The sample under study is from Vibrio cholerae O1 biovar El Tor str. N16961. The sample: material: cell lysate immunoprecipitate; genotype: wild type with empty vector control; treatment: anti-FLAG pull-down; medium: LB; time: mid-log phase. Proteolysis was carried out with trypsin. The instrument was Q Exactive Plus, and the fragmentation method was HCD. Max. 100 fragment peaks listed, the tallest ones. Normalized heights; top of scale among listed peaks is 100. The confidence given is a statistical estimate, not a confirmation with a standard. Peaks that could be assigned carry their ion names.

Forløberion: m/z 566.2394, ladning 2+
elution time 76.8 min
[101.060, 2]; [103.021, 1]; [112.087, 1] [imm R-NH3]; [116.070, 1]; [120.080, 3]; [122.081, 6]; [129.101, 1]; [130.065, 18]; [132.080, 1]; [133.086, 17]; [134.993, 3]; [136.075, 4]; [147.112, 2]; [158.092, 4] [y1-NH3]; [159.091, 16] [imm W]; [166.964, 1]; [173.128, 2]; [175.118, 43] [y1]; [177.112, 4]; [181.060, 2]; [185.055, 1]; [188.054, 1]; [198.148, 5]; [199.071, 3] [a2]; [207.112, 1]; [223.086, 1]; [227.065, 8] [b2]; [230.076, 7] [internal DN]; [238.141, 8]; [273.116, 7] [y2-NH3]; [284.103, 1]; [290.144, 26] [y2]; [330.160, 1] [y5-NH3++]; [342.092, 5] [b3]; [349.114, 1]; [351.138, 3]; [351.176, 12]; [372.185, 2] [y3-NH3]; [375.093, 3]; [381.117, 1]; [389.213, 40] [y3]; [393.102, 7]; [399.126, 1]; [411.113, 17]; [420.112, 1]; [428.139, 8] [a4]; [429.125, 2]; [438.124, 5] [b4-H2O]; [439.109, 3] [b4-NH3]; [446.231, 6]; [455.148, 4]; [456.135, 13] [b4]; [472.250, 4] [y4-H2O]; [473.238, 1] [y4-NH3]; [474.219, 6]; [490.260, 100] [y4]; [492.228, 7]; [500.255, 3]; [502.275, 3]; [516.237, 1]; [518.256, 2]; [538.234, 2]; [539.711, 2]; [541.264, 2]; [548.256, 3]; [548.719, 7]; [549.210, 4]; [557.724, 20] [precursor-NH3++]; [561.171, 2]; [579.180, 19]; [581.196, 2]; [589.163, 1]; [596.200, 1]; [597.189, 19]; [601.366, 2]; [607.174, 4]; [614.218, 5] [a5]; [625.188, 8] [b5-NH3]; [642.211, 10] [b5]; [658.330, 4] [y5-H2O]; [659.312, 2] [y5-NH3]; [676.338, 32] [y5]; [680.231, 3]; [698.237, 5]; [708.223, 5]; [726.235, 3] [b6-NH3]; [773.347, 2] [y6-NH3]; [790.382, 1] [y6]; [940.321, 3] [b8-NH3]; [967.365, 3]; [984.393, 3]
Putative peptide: [Gln->pyro-Glu]-QDDNWTVDR
Match confidence: 99%
Precursor mass error: +1.2 ppm; Backbone bonds with an ion: 7 of 8